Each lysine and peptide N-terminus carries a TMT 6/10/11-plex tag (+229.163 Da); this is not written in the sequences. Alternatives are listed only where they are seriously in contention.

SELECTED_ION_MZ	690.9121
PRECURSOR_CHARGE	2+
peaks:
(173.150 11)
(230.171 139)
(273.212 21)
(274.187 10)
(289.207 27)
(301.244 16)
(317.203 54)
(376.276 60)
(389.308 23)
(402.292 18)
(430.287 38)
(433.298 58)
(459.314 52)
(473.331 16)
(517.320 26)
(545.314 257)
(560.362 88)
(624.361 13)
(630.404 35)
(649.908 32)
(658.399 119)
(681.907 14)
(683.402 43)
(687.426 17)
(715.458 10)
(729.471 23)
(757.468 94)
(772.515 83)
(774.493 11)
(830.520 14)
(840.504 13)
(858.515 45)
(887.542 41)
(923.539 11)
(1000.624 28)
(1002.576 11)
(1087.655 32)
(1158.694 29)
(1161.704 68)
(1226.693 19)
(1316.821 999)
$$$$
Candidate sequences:
#1 SLDLVTM[+15.9949]K, high
Mods: oxidation on M7
Calculated monoisotopic mass: 1379.8100 Da
Error: -0.2 ppm
Matched intensity: 47%
Backbone bonds with an ion: 7 of 7
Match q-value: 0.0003
Observed mass: 1379.810 Da
Order not shown by the fragments: none
Fragment annotation:
376.276,y1
624.361,y3
317.203,b1
430.287,b2
545.314,b3
658.399,b4
757.468,b5
858.515,b6
459.314,y2-CH4SO
560.362,y3-CH4SO
772.515,y5-CH4SO
887.542,y6-CH4SO
1000.624,y7-CH4SO
840.504,b6-H2O
289.207,a1
402.292,a2
517.320,a3
630.404,a4
729.471,a5
830.520,a6
681.907,parent-H2O++
230.171,tag ion

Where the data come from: The sample was obtained from Canis lupus familiaris. Sample details: strain: MDCK-II. The proteins were cleaved with trypsin. Spectra were acquired on Orbitrap Fusion Lumos.